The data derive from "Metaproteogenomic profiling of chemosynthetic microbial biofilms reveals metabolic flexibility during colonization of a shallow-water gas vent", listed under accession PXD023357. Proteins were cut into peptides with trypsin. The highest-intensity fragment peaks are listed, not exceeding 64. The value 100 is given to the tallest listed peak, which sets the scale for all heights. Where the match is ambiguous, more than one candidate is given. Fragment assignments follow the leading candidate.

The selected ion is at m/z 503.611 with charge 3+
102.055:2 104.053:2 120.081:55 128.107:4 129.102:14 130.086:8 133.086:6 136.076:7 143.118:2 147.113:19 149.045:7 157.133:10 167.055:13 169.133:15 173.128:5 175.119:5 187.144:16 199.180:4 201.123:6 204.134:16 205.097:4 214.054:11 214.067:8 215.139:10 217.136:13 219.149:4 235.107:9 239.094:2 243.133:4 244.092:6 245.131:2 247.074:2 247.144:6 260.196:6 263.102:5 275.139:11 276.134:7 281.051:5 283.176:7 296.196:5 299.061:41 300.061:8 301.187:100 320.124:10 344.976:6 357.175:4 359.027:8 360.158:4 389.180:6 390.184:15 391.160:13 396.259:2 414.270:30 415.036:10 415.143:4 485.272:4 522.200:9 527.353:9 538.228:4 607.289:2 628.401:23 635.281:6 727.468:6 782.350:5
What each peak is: y1 = 147.113; y2 = 204.134; y3 = 301.187; y4 = 414.270; y5 = 527.353; y6 = 628.401; y7 = 727.468; b2 = 245.131; b3 = 360.158; b6 = 635.281; b7 = 782.350; y1-H2O = 129.102; y1-NH3 = 130.086; y3-H2O = 283.176; y4-H2O = 396.259; a2 = 217.136; a6 = 607.289; int(VT-CO) = 173.128; int(TI-CO) = 187.144; int(VT) = 201.123; int(FG) = 205.097; int(TI) = 215.139; int(FV-CO) = 219.149; int(DF-CO) = 235.107; int(MD) = 247.074; int(FV) = 247.144; int(DF) = 263.102; int(FGA) = 276.134; int(DFG) = 320.124; int(DFGA) = 391.160; M immonium = 104.053; F immonium = 120.081
Putative peptide: LMDFGAFVTILPGK (confidence 0.50); or IMDFGAFVTILPGK (confidence 0.50)
These differ only by I and L, which have the same mass.